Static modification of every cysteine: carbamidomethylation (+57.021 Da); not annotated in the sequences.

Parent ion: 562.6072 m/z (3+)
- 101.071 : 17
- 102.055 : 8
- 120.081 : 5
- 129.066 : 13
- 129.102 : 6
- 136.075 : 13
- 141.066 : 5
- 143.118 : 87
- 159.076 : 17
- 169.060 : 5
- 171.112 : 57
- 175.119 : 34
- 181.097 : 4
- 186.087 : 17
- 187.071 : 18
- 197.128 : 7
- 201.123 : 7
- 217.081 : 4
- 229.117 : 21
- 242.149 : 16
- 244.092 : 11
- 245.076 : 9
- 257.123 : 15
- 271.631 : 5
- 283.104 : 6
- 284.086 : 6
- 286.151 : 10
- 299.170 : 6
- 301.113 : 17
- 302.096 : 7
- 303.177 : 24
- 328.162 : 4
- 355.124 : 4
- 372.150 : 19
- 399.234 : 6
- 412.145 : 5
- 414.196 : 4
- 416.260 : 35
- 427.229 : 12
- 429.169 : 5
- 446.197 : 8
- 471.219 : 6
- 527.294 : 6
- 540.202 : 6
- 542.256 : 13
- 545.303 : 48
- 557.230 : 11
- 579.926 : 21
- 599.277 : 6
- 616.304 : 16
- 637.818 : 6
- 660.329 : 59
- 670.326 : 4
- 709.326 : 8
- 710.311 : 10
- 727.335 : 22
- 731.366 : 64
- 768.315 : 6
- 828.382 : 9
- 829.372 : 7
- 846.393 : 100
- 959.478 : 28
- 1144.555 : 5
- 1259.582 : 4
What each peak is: 175.119 [y1], 303.177 [y2], 416.260 [y3], 545.303 [y4], 660.329 [y5], 731.366 [y6], 846.393 [y7], 959.478 [y8], 1144.555 [y10], 1259.582 [y11], 171.112 [b2], 242.149 [b3], 299.170 [b4], 427.229 [b5], 542.256 [b6], 599.277 [b7], 727.335 [b8], 286.151 [y2-NH3], 399.234 [y3-NH3], 527.294 [y4-H2O], 828.382 [y7-H2O], 829.372 [y7-NH3], 709.326 [b8-H2O], 710.311 [b8-NH3], 143.118 [a2], 129.066 [int AG], 159.076 [int DA-CO], 186.087 [int GQ], 187.071 [int DA], 201.123 [int ID-CO], 217.081 [int DE-CO], 229.117 [int ID], 244.092 [int QD], 245.076 [int DE], 257.123 [int AGQ], 301.113 [int GQD], 302.096 [int DAD], 372.150 [int AGQD], 414.196 [int DGQI], 429.169 [int QDGQ], 101.071 [Q immonium], 102.055 [E immonium]
Proposed sequence: AVAGQDGQIDADELQR
How sure: 99%
PTMs: none
Elemental formula: C68H112N22O28
Mass error: -1.1 ppm
Intensity explained: 85%
Backbone bonds with an ion: 14 of 15
Organism: Homo sapiens
Precursor neutral mass: 1684.800 Da
Order not fixed by the main ion series: A1-V2

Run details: Taxon: Homo sapiens. Conditions of this sample: material: colorectal tissue, microdissected cells (FFPE); clinical group: adenoma. Peptides were fragmented with HCD.